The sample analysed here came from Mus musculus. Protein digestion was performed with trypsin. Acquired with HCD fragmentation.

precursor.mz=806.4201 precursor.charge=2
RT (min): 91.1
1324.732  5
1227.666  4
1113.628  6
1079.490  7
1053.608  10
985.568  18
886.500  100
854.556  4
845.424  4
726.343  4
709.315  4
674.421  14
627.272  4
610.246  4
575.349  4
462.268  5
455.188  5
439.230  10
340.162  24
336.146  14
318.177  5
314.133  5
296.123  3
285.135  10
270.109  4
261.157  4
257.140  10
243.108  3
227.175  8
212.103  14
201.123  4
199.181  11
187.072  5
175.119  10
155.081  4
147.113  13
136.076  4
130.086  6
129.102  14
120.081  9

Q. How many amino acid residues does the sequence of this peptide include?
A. Number of residues: 15.

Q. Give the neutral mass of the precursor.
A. Mass (neutral) 1610.826 Da, computed as (m/z − 1.00728) × 2.

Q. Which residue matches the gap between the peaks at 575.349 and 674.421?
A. Observed 99.072, residue mass 99.068, matched to valine (V).

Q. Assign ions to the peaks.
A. 175.119 (y1+ +R) | 462.268 (y4+ +SSI) | 575.349 (y5+ +I) | 674.421 (y6+ +V) | 886.500 (y8+ +PD) | 985.568 (y9+ +V) | 1113.628 (y10+ +Q) | 1227.666 (y11+ +N) | 1324.732 (y12+ +P) | 627.272 (b6+) | 726.343 (b7+ +V) | 155.081 (b2-H2O+) | 270.109 (b3-H2O+) | 610.246 (b6-NH3+) | 709.315 (b7-NH3+) | 201.123 (internal IS) | 212.103 (internal PN) | 243.108 (internal NQ) | 296.123 (internal TDP-H2O) | 314.133 (internal TDP) | 340.162 (internal PNQ) | 439.230 (internal PNQV) | 455.188 (internal DPNQ)

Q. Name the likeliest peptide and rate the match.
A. ATDPNQVPDVISSIR
Conf.: almost certain

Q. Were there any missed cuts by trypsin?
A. Count: 0.